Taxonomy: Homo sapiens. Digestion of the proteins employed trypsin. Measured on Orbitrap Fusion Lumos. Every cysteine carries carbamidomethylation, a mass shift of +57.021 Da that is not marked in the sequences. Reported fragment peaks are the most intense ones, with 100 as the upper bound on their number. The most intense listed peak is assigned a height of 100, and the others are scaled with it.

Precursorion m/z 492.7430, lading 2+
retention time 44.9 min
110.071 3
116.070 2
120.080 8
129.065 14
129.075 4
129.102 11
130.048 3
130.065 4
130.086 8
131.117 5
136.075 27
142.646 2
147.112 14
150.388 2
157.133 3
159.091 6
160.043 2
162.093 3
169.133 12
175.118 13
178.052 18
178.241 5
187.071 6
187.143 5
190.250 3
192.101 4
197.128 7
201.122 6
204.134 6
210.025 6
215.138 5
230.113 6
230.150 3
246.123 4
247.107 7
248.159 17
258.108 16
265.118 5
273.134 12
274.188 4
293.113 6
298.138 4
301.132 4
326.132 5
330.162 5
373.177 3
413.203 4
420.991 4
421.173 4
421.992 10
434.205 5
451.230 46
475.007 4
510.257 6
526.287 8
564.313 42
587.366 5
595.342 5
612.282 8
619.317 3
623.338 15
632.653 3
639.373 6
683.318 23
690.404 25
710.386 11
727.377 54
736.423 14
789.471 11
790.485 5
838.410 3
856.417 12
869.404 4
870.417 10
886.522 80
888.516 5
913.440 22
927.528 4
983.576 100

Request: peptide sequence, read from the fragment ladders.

The precursor m/z of 492.7430 at charge 2+ translates to a neutral mass of 983.471 Da.

y series | from C-terminus | start H2O + H+ (19.018):
y1 175.118: +156.100 = R
y3 451.230: +276.112 = a gap (could be E + F, in either order)
y4 564.313: +113.083 = L/I
y5 727.377: +163.064 = Y
y6 856.417: +129.040 = E
y7 913.440: +57.023 = G
Final y -> MH+: 71.04 = A

We read the b series from the N-terminus, starting from a proton (1.007):
b ion 129.065: +128.058 = a gap (could be Q, or A + G, in either order)
b ion 258.108: +129.043 = E
b ion 421.173: +163.065 = Y

These singly charged ions give only part of the sequence: AGEYL[276.112 Da]R. I and L are not distinguished.

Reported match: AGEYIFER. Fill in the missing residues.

276.112: FE, 276.111 by calculation
The whole peptide comes to 983.471 Da, against 983.471 measured.

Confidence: 0.99
Ions assigned:
727.377,y5
451.230,y3
564.313,y4
136.075,immonium Y
913.440,y7
258.108,b3
129.065,b2
175.118,y1
856.417,y6
120.080,immonium F
230.113,a3
434.205,y3-NH3
421.173,b4
838.410,y6-H2O